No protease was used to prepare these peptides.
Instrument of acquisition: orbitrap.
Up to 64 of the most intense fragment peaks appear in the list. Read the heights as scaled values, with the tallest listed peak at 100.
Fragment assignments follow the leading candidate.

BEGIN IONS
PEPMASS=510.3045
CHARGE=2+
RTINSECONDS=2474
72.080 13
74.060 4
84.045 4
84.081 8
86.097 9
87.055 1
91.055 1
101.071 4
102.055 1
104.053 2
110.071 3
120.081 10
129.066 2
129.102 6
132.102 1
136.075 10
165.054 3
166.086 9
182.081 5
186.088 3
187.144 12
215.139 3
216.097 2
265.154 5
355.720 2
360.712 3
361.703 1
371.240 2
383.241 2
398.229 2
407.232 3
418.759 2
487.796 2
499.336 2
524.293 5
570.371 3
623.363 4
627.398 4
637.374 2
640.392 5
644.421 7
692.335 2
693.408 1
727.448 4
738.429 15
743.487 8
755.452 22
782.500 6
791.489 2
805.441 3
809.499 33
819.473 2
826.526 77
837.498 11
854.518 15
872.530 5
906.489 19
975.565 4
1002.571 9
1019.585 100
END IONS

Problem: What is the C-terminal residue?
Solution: Phenylalanine, symbol F.

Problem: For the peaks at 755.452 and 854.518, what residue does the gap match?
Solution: Peak-to-peak difference 99.066; matches valine (V), residue mass 99.068.

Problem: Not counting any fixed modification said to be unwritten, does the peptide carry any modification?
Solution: No modification to report.

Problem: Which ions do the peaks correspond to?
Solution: 166.09 = y1 +F, 265.15 = y2 +V, 215.14 = b2 +TL, 371.24 = b3 +R, 499.34 = b4 +K, 570.37 = b5 +A, 627.40 = b6 +G, 755.45 = b7 +Q, 854.52 = b8 +V, 738.43 = b7-NH3, 837.50 = b8-NH3, 418.76 = b8-H2O++, 74.06 = a1, 187.14 = a2, 826.53 = a8, 72.08 = imm. V, 84.05 = imm. Q-NH3, 84.08 = imm. K-NH3, 86.10 = imm. L/I, 101.07 = imm. Q, 120.08 = imm. F

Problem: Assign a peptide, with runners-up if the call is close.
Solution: TLRKAGQVF
Posterior probability: 0.99